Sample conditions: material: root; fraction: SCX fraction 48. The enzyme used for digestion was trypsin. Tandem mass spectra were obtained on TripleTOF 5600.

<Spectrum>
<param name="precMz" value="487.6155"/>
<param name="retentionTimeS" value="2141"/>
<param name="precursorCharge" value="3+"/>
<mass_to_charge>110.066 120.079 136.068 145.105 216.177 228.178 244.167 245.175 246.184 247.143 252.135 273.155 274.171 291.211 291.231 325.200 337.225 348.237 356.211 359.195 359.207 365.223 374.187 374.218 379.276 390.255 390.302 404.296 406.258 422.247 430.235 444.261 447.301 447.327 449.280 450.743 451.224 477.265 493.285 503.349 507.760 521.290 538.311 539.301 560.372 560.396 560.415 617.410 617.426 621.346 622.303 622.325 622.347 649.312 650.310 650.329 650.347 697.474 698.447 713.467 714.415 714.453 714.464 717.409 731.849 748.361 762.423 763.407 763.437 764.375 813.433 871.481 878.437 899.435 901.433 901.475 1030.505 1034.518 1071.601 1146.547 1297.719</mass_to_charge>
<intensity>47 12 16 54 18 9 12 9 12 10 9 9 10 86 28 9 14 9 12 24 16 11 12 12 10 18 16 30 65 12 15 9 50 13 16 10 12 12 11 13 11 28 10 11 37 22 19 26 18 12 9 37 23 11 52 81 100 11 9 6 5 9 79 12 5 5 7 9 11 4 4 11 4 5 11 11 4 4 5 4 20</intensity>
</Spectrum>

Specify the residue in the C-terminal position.
K, lysine.

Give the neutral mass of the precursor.
It comes to 1459.825 Da, via (m/z − 1.00728) × 3.

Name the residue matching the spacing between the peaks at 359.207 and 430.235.
Difference 71.028, in line with alanine (A) (residue mass 71.037).

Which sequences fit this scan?
[iTRAQ4plex]-VDAGYPPGIGVK[iTRAQ4plex], 99%

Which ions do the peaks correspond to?
  252.135 int. PPG
  291.211 y1
  359.207 b2
  406.258 y7^2
  430.235 b3
  447.301 y3
  560.396 y4
  617.410 y5
  650.329 b5
  714.464 y6

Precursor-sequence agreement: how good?
Calculated m/z: 487.6166; error: -2.2 ppm.

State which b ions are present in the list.
b2, b3 and b5.

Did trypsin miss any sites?
Missed cleavages: none.

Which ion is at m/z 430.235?
m/z 430.235 is b3: the first 3 residues (VDA), charge 1+.